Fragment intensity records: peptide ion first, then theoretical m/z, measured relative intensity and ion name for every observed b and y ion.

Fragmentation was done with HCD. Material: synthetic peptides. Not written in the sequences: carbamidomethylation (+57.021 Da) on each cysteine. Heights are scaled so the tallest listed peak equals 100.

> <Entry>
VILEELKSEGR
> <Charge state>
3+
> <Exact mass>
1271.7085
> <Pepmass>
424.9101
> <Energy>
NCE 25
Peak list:
(175.1190; 1) (y1)
(213.1598; 9) (b2)
(232.1404; 3) (y2)
(288.6586; 1) (y5^2+)
(326.2438; 1) (b3)
(345.2007; 2) (y6^2+)
(361.1830; 1) (y3)
(409.7220; 4) (y7^2+)
(448.2150; 8) (y4)
(474.2433; 12) (y8^2+)
(530.7853; 100) (y9^2+)
(576.3100; 6) (y5)
(584.3290; 1) (b5)
(587.3273; 27) (y10^2+)
(689.3940; 4) (y6)
(818.4366; 5) (y7)
(947.4792; 2) (y8)

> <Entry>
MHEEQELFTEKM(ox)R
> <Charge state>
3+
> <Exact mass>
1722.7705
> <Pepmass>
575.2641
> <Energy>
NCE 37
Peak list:
(175.1190; 27) (y1)
(269.1067; 100) (b2)
(322.1544; 5) (y2)
(328.1288; 3) (b5^2+)
(340.6734; 18) (y5^2+)
(392.6501; 4) (b6^2+)
(398.1493; 40) (b3)
(414.2076; 9) (y6^2+)
(450.2493; 23) (y3)
(470.7497; 10) (y7^2+)
(527.1918; 19) (b4)
(579.2919; 24) (y4)
(655.2504; 37) (b5)
(680.3396; 56) (y5)
(728.3428; 4) (y11^2+)
(784.2930; 80) (b6)
(827.4080; 47) (y6)
(897.3771; 22) (b7)
(940.4921; 10) (y7)
(1069.5347; 4) (y8)

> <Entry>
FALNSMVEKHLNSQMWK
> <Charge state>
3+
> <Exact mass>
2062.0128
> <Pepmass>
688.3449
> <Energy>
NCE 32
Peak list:
(147.1128; 22) (y1)
(219.1128; 100) (b2)
(332.1969; 9) (b3)
(333.1921; 35) (y2)
(446.2398; 3) (b4)
(464.2326; 7) (y3)
(522.2582; 11) (y8^2+)
(533.2719; 2) (b5)
(579.2922; 2) (b10^2+)
(586.3057; 13) (y9^2+)
(592.2912; 3) (y4)
(650.8270; 9) (y10^2+)
(679.3232; 12) (y5)
(700.3612; 17) (y11^2+)
(736.3718; 2) (b13^2+)
(765.8814; 14) (y12^2+)
(793.3661; 22) (y6)
(800.4011; 5) (b14^2+)
(809.3975; 36) (y13^2+)
(865.9213; 1) (b15^2+)
(866.4189; 46) (y14^2+)
(906.4502; 18) (y7)
(922.9609; 35) (y15^2+)
(958.4795; 13) (y16^2+)
(1043.5092; 30) (y8)
(1171.6041; 7) (y9)
(1300.6466; 9) (y10)

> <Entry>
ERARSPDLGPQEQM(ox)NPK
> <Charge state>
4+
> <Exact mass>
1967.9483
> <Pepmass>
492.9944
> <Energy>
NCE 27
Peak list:
(147.1128; 1) (y1)
(244.1656; 4) (y2)
(317.1549; 1) (y5^2+)
(328.1737; 1) (b9^3+)
(358.2085; 2) (y3)
(360.5246; 1) (b10^3+)
(381.6762; 1) (y6^2+)
(403.2108; 1) (b11^3+)
(406.7041; 11) (b7^2+)
(446.2250; 2) (b12^3+)
(463.2462; 7) (b8^2+)
(491.7569; 100) (b9^2+)
(494.2318; 2) (y8^2+)
(505.2439; 9) (y4)
(537.9230; 1) (b14^3+)
(540.2833; 3) (b10^2+)
(604.3126; 23) (b11^2+)
(633.3025; 9) (y5)
(668.8339; 7) (b12^2+)
(732.8631; 1) (b13^2+)
(762.3451; 14) (y6)
(806.3808; 1) (b14^2+)
(890.4036; 1) (y7)

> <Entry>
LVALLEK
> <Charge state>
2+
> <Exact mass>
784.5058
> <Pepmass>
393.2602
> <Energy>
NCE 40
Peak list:
(147.1128; 100) (y1)
(213.1598; 45) (b2)
(276.1554; 96) (y2)
(284.1969; 55) (b3)
(389.2395; 85) (y3)
(397.2809; 5) (b4)
(502.3235; 34) (y4)
(573.3607; 67) (y5)
(672.4291; 16) (y6)

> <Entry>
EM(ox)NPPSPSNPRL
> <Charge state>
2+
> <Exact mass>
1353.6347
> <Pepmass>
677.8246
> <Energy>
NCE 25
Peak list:
(277.0853; 19) (b2)
(288.2030; 1) (y2)
(385.2558; 16) (y3)
(391.1282; 15) (b3)
(434.2378; 5) (y8^2+)
(482.7642; 100) (y9^2+)
(488.1810; 2) (b4)
(499.2987; 4) (y4)
(539.7856; 13) (y10^2+)
(585.2337; 1) (b5)
(586.3307; 2) (y5)
(612.2773; 1) (b11^2+)
(613.3033; 1) (y11^2+)
(672.2657; 3) (b6)
(683.3835; 51) (y6)
(770.4155; 7) (y7)
(867.4683; 41) (y8)
(964.5211; 47) (y9)
(970.3935; 1) (b9)
(1078.5640; 18) (y10)